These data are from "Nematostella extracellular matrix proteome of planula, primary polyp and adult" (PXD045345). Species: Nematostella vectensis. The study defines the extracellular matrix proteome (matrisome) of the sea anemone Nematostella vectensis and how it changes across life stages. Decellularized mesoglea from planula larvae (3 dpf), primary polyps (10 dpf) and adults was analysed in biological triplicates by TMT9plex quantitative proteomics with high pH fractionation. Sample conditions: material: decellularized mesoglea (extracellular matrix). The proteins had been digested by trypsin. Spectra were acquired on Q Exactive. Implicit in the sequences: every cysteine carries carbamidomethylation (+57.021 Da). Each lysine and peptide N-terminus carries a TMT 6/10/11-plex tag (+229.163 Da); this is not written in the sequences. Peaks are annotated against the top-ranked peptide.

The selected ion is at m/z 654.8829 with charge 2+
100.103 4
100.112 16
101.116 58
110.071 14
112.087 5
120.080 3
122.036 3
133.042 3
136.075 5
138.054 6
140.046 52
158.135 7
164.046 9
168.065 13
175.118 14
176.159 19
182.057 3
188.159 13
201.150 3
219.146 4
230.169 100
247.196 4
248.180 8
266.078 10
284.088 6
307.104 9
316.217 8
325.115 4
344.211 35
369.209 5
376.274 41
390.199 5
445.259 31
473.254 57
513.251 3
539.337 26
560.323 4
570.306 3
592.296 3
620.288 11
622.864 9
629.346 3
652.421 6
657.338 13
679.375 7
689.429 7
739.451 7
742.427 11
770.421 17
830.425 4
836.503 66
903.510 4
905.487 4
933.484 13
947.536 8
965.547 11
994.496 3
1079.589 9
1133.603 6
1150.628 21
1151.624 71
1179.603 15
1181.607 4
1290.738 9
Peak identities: 376.27 is y(1) +K | 539.34 is y(2) +Y | 652.42 is y(3) +I | 739.45 is y(4) +S | 836.50 is y(5) +P | 965.55 is y(6) +E | 344.21 is b(1) +N | 473.25 is b(2) +E | 570.31 is b(3) +P | 657.34 is b(4) +S | 770.42 is b(5) +I | 933.48 is b(6) +Y | 947.54 is y(6)-H2O | 316.22 is a(1) | 445.26 is a(2) | 629.35 is a(4) | 742.43 is a(5) | 905.49 is a(6) | 136.08 is imm(Y) | 230.17 is whole tag
First choice: NEPSIYK
How sure: 99%
Modified residues: only the fixed ones
Molecular formula: C54[13C]8H99N11[15N]2O17
Backbone bonds with an ion: 6 of 6
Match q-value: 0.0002
Source protein: START domain-containing protein (NEMVEDRAFT_v1g240754, A7RUB3)
Residues: 73-79
Organism: Nematostella vectensis